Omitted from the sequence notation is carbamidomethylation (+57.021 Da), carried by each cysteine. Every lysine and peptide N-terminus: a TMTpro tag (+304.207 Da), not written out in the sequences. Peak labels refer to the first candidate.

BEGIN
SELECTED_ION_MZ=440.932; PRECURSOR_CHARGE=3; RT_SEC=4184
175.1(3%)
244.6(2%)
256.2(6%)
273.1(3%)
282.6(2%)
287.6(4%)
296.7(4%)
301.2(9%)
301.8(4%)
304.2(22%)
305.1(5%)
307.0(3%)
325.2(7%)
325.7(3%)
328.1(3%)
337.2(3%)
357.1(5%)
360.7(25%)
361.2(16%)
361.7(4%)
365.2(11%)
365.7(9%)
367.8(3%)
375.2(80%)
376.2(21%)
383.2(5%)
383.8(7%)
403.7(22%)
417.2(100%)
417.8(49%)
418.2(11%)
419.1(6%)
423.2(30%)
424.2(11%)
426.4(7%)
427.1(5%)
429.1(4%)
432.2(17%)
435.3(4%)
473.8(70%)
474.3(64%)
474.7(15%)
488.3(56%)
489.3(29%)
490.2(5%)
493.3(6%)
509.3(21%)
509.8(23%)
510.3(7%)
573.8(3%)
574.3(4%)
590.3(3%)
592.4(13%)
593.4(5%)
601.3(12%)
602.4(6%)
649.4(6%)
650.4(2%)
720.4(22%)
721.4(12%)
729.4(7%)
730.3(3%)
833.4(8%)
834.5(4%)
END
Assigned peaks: 175.1 is y1, 301.2 is y5 2+, 304.2 is y2, 360.7 is b5 2+, 365.2 is y7 2+, 375.2 is y3, 376.2 is y3 isotope, 417.2 is b6 2+, 473.8 is b7 2+, 488.3 is y4, 493.3 is b2, 509.8 is b8 2+, 573.8 is b9 2+, 592.4 is b3, 593.4 is b3 isotope, 601.3 is y5, 602.4 is y5 isotope, 649.4 is b4, 650.4 is b4 isotope, 720.4 is b5, 721.4 is b5 isotope, 729.4 is y7, 730.3 is y7 isotope, 833.4 is b6, 834.5 is b6 isotope
Proposed sequence: STVGALLAER (0.99)
Theoretical neutral mass: 1319.7734 Da
Matched intensity: 57%
Cleavages seen: 8 of 9
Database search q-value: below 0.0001

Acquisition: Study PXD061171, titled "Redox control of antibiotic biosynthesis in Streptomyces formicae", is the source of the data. Source organism: Streptomyces formicae. The sample: material: whole-cell biomass; medium: SFM agar; time: 5 days growth. Digestion enzyme: trypsin. The measurements used Orbitrap Eclipse as the mass spectrometer and CID for fragmentation. Fragment masses are of low resolution, good to about 0.5 m/z.